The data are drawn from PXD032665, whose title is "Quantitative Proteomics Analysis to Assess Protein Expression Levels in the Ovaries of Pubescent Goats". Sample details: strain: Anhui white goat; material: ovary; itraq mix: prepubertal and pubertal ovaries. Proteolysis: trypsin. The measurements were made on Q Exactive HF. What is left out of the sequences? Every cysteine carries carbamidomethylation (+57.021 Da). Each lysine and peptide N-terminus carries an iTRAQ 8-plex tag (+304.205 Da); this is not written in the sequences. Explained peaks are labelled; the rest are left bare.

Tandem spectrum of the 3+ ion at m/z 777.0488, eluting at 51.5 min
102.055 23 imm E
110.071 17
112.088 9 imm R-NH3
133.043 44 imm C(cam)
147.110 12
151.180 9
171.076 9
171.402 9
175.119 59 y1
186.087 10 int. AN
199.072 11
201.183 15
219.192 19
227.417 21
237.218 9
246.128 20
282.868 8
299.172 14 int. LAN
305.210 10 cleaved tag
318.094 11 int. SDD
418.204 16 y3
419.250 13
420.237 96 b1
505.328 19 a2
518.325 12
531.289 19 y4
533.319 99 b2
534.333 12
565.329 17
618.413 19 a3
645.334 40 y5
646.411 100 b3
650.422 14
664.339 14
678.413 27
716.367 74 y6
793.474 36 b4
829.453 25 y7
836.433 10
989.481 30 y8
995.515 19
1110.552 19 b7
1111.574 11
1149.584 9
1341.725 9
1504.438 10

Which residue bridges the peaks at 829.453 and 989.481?
Between the peaks lies a gap of 160.028, matching cysteine (C) with carbamidomethylation, for which the residue mass is 160.031.

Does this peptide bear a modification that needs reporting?
No, nothing to report.

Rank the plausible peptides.
DLLFSDDTECLANLQDR
Match probability: 0.99

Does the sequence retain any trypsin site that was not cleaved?
None were missed.

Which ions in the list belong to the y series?
y1, y3, y4, y5, y6, y7 and y8.

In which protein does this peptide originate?
Transferrin-like domain-containing protein (LOC102172488, A0A452EW27), residues 652 to 668; the same sequence is also encoded elsewhere (other genes: 3).